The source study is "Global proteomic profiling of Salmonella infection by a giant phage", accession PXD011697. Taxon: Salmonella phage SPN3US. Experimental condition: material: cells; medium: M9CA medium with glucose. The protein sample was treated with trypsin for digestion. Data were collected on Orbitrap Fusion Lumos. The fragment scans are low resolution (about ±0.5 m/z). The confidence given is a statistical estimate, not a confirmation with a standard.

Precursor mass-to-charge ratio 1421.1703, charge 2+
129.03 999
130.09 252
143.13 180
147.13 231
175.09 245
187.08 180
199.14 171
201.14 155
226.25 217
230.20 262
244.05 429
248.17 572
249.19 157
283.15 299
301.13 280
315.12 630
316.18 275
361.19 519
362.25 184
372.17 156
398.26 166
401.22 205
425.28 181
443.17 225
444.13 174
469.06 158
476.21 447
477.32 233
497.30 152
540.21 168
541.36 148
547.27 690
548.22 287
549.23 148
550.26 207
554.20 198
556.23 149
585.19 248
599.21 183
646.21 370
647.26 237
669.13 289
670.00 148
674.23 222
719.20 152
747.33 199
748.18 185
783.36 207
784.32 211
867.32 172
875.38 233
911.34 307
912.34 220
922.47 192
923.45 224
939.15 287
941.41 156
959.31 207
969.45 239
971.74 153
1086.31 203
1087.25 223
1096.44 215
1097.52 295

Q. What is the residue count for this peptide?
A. The peptide is 27 residues long.

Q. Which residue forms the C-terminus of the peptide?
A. Residue: lysine (K).

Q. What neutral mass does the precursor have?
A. The value is 2840.326 Da, the product of (m/z − 1.00728) and 2.

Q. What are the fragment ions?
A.
129.03	y(1)-H2O+
547.27	y(5)+
315.12	b(4)+
248.17	y(2)+
361.19	y(3)+
476.21	y(4)+
646.21	y(6)+
911.34	a(10)+
669.13	b(7)+
548.22	y(5)+ iso1
147.13	y(1)+
443.17	b(5)+
1087.25	y(20)++
1096.44	y(10)+
783.36	b(8)+
1086.31	b(11)+
747.33	y(7)+
922.47	b(10)-NH3+
362.25	y(3)+ iso1
425.28	b(5)-H2O+
143.13	b(2)+
540.21	b(6)+
670.00	b(7)+ iso1

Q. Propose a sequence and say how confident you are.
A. AAGDKPENGVFWESAGEGEYTVADITK
Certainty: very strong, 99%

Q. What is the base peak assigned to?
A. For m/z 129.03, the assignment is y(1)-H2O+: the last residue (K), charge 1+ after loss of water.

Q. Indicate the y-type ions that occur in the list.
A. y1, y2, y3, y4, y5, y6, y7, y10 and y20.

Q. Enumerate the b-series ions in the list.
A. b2, b4, b5, b6, b7, b8 and b11.